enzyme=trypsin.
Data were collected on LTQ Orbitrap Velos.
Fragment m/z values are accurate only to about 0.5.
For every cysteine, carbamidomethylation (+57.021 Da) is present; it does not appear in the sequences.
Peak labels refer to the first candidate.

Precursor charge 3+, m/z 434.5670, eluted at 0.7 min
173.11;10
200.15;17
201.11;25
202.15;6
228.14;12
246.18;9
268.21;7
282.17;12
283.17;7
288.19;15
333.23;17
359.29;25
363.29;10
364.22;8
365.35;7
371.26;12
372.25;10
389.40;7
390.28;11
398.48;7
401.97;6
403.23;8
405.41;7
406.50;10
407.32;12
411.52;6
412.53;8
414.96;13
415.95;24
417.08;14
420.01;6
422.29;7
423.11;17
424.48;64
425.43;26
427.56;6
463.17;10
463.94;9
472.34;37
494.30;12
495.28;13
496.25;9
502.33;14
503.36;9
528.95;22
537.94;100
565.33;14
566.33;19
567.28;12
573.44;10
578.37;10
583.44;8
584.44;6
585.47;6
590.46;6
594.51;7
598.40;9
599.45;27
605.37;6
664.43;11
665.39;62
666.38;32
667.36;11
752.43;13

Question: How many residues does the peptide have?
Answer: It contains 11 residues.

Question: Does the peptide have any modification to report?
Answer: None.

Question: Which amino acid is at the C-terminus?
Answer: R (arginine).

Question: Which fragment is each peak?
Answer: {"y2": 246.18, "y3": 359.29, "y4": 472.34, "y5": 573.44, "y8 2+": 494.30, "y9 2+": 537.94, "y10 2+": 594.51, "b5": 566.33, "b7 2+": 415.95, "a2": 200.15, "b2 or y2-H2O": 228.14, "b9 2+ or y9-H2O 2+": 528.95}

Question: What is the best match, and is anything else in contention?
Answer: NLSHNYTLLAR
Confidence: firm

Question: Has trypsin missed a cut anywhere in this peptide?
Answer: The peptide contains none.

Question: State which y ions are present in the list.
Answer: y2, y3, y4, y5, y8, y9 and y10.

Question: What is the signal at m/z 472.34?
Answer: The identity of the m/z 472.34 peak is y4: the last 4 residues (LLAR), charge 1+.

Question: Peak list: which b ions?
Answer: b5 and b7.